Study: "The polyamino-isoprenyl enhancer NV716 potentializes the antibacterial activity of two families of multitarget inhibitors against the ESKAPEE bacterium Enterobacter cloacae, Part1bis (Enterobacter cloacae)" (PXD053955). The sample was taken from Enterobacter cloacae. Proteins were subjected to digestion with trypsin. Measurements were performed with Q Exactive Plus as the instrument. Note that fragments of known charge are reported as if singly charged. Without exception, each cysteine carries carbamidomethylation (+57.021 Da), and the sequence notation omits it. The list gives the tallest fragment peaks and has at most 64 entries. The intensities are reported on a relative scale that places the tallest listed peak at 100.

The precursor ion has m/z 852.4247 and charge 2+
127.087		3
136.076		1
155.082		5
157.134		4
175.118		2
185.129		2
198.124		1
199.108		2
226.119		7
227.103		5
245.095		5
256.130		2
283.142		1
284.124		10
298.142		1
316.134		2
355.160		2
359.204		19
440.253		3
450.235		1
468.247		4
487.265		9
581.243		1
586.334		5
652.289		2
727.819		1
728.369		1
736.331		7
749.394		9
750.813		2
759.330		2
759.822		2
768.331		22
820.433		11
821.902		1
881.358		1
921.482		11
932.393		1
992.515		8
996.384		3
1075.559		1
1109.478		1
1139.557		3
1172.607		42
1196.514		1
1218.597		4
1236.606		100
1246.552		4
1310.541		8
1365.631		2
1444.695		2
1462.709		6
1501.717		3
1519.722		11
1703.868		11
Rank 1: ALGPEPM(ox)ATAYVQPSR (secure)
Modified residues: oxidation on M7; Chemical formula: C74H118N20O24S; Mass error: -0.0 ppm; Share of listed intensity explained: 79%; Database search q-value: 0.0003; Source protein: Glycine--tRNA ligase alpha subunit (glyQ, A0A144S3Z5); Position in protein: 48-63; Organism: Enterobacter cloacae; Precursor neutral mass: 1702.835 Da; Order taken from the database: A1-L2, P14-S15
Interpreted peaks: internal GP-CO at 127.087, imm(Y) at 136.076, internal GP at 155.082, a2 at 157.134, y1 at 175.118, b2 at 185.129, internal QP-CO at 198.124, internal PE-CO at 199.108, internal QP at 226.119, internal PE at 227.103, internal PM(ox) at 245.095, internal GPE at 284.124, internal PM(ox)A at 316.134, y3 at 359.204, a5 at 440.253, b5-H2O at 450.235, b5 at 468.247, y4 at 487.265, y5 at 586.334, y6 at 749.394, y7 at 820.433, y8 at 921.482, y9 at 992.515, y10-CH4SO at 1075.559, y10 at 1139.557, y11-CH4SO at 1172.607, y11-H2O at 1218.597, y11 at 1236.606, y12 at 1365.631, y13-H2O at 1444.695, y13 at 1462.709, y14-H2O at 1501.717, y14 at 1519.722